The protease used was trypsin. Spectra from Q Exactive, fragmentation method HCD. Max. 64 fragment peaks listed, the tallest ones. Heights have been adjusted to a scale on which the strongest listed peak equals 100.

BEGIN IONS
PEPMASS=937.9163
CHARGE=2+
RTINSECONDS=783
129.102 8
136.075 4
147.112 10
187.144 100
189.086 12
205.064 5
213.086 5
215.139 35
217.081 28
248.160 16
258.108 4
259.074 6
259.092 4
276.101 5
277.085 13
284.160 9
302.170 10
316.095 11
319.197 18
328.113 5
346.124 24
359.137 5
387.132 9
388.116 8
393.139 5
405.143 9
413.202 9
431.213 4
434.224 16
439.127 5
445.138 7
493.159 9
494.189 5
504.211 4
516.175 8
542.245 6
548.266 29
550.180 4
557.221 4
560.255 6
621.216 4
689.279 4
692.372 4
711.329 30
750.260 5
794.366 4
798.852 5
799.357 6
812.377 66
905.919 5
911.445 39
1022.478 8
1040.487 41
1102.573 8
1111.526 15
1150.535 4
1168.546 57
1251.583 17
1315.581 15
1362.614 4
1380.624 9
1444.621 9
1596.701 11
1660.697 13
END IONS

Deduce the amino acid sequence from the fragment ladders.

The precursor ion at m/z 937.9163 carries charge 2+, so its neutral mass is 1873.818 Da.

y ions read from the C-terminal end; the starting point is water plus a proton (19.018):
y1 147.112: +128.094 = K
y2 248.160: +101.048 = T
y3 319.197: +71.037 = A
y4 434.224: +115.027 = D
y5 548.266: +114.042 = N
y6 711.329: +163.063 = Y
y7 812.377: +101.048 = T
y8 911.445: +99.068 = V
y9 1040.487: +129.042 = E
y10 1111.526: +71.039 = A
y11 1168.546: +57.020 = G
y12 1315.581: +147.035 = M(+15.99)
y13 1444.621: +129.040 = E
y15 1660.697: +216.076 = possibly D + T, or E + S (order not shown)
Between the last y ion and the whole peptide (MH+): 214.13 = possibly L/I + T (order not shown)

b ions in order from the N-terminus, measured from a proton (1.007):
b2 215.139: +214.132 = possibly L/I + T (order not shown)
b3 302.170: +87.031 = S
b4 431.213: +129.043 = E
b5 560.255: +129.042 = E

Partial sequence: (214.132 Da)SEEM[Oxidation]GAEVTYNDATK.

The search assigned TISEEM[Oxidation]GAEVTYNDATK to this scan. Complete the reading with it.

Gap 214.132 -> TI (214.132)
Peptide mass: 1873.825 Da (calculated).

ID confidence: 99%
Explained peaks: {"187.144": "a2", "812.377": "y7", "1168.546": "y11", "1040.487": "y9", "911.445": "y8", "215.139": "b2", "711.329": "y6", "548.266": "y5", "217.081": "int. SE", "346.124": "int. SEE", "319.197": "y3", "1251.583": "y12-64", "248.160": "y2", "434.224": "y4", "1111.526": "y10", "1315.581": "y12", "277.085": "int. EM[Oxidation]", "1660.697": "y15", "189.086": "int. SE-28", "1596.701": "y15-64", "302.170": "b3", "147.112": "y1", "493.159": "int. SEEM[Oxidation]", "1444.621": "y13", "413.202": "b4-18", "284.160": "b3-18", "1380.624": "y13-64", "405.143": "int. EM[Oxidation]GA", "1022.478": "y9-18", "129.102": "y1-18", "259.074": "int. EM[Oxidation]-18", "542.245": "b5-18", "560.255": "b5", "205.064": "int. M[Oxidation]G", "494.189": "int. TYND", "276.101": "int. M[Oxidation]GA", "905.919": "parent-64^2+", "328.113": "int. SEE-18", "393.139": "int. YND", "431.213": "b4", "794.366": "y7-18", "259.092": "int. EE", "136.075": "Imm-Y", "1150.535": "y11-18", "689.279": "b6-18", "258.108": "int. GAE"}